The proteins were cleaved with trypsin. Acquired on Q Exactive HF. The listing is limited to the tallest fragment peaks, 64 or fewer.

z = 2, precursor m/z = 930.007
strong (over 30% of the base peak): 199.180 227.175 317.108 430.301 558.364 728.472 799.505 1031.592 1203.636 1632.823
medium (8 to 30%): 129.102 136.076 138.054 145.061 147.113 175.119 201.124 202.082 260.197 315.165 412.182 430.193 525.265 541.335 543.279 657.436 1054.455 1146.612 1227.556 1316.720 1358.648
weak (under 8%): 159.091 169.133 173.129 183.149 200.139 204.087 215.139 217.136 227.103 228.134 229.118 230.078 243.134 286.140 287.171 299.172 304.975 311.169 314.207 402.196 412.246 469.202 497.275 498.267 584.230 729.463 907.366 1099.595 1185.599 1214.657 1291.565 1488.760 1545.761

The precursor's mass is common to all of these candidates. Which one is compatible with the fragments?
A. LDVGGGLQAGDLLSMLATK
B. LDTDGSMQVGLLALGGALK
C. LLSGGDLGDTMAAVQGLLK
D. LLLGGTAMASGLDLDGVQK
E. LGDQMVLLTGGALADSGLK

C (LLSGGDLGDTMAAVQGLLK). Ion matches (b and y): 2 for A, 4 for B, 16 for C, 3 for D and 3 for E.

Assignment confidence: good
Assigned peaks:
* 129.102 = y1-H2O
* 145.061 = internal SG
* 147.113 = y1
* 173.129 = internal LS-CO
* 199.180 = a2
* 200.139 = internal VQ-CO
* 201.124 = internal LS
* 202.082 = internal SGG
* 227.175 = b2
* 228.134 = internal VQ
* 229.118 = internal DL
* 230.078 = internal GGD
* 260.197 = y2
* 286.140 = internal GDL
* 299.172 = internal AVQ
* 314.207 = b3
* 315.165 = internal LSGG
* 317.108 = internal SGGD
* 430.301 = y4
* 525.265 = b6-H2O
* 541.335 = y5-NH3
* 543.279 = b6
* 558.364 = y5
* 657.436 = y6
* 728.472 = y7
* 799.505 = y8
* 1031.592 = y10
* 1146.612 = y11
* 1203.636 = y12
* 1316.720 = y13
* 1488.760 = y15
* 1632.823 = y17